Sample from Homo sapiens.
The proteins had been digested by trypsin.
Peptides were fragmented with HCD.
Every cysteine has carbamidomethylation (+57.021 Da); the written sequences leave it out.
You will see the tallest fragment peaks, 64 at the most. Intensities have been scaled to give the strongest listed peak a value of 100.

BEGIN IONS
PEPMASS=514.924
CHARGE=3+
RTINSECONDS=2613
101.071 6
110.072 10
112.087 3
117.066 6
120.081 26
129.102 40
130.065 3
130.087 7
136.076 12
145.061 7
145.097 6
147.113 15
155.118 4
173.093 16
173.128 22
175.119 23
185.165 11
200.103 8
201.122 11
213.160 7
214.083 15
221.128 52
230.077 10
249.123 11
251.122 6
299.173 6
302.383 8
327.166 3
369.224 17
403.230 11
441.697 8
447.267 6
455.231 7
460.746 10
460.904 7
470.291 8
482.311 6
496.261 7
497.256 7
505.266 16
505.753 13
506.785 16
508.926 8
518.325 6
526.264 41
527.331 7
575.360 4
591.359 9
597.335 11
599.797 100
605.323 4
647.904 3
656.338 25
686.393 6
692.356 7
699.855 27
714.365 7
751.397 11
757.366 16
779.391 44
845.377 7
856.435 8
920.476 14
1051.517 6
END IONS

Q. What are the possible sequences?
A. GSSLFMDTEKSGKR
Est. probability: 99%

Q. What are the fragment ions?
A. y(1) (175.119), y(4) (447.267), y(5) (575.360), y(7)^2+ (403.230), y(8) (920.476), y(8)^2+ (460.746), y(9) (1051.517), y(9)^2+ (526.264), y(10)^2+ (599.797), y(11)^2+ (656.338), y(12)^2+ (699.855), b(2) (145.061), y(6)-H2O (686.393), b(3)-H2O (214.083), b(4)-H2O (327.166), a(2) (117.066), prec-H2O^3+ (508.926), imm R-NH3 (112.087), imm F (120.081)

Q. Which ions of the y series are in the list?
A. y1, y4, y5, y7, y8, y9, y10, y11 and y12.